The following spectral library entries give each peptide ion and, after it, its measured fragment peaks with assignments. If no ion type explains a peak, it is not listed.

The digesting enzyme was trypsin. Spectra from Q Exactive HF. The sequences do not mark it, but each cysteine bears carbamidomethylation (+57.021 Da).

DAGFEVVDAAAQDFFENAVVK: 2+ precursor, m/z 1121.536
1623.801: 2507 = y15, 1524.734: 3613 = y14
1409.709: 2037 = y13, 1338.668: 3374 = y12
1267.631: 4058 = y11, 1196.596: 2168 = y10
1179.569: 1092 = y10-NH3, 1068.532: 2251 = y9
953.509: 1945 = y8, 904.401: 942 = b9
718.339: 1387 = b7, 659.378: 1892 = y6
619.270: 4890 = b6, 601.258: 1378 = b6-H2O
591.276: 1995 = a6, 530.330: 2913 = y5
520.202: 6504 = b5, 502.187: 1439 = b5-H2O
416.285: 1323 = y4, 391.159: 4170 = b4
376.187: 1552 = internal FEV, 363.165: 3152 = a4
345.251: 975 = y3, 334.138: 3081 = internal GFE
286.141: 1162 = internal VDA, 277.117: 3398 = internal FE
276.135: 1187 = internal AGF, 258.109: 1013 = internal DAA
246.181: 2090 = y2, 244.092: 6318 = b3
229.117: 2151 = internal EV, 205.097: 2534 = internal GF
201.123: 1871 = internal EV-CO, 187.071: 2563 = b2
177.102: 2244 = internal GF-CO, 171.113: 925 = internal AV
159.076: 1225 = a2, 147.112: 2522 = y1
130.086: 1072 = y1-NH3, 129.102: 2128 = y1-H2O
120.081: 10000 = imm. F
Confidence in the match: 99%

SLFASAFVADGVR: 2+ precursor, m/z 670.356
1139.582: 1986 = y11, 992.513: 3196 = y10
921.477: 4631 = y9, 834.446: 2457 = y8
763.409: 3374 = y7, 616.340: 2023 = y6
517.271: 1702 = y5, 488.246: 420 = b5-H2O
446.233: 424 = y4, 348.191: 1914 = b3
343.162: 503 = internal VADG, 331.208: 4949 = y3
330.178: 501 = b3-H2O, 306.143: 972 = internal FAS
288.134: 838 = internal FAS-H2O, 261.159: 495 = internal LF
233.164: 863 = internal LF-CO, 219.112: 1431 = internal FA
201.123: 4092 = b2, 191.117: 1159 = internal FA-CO
187.071: 392 = internal AD, 183.112: 390 = b2-H2O
175.119: 2147 = y1, 173.128: 5005 = a2
171.112: 496 = internal VA, 159.076: 510 = internal AS
158.092: 390 = y1-NH3, 143.118: 704 = internal VA-CO
120.081: 10000 = imm. F
Confidence in the match: 99%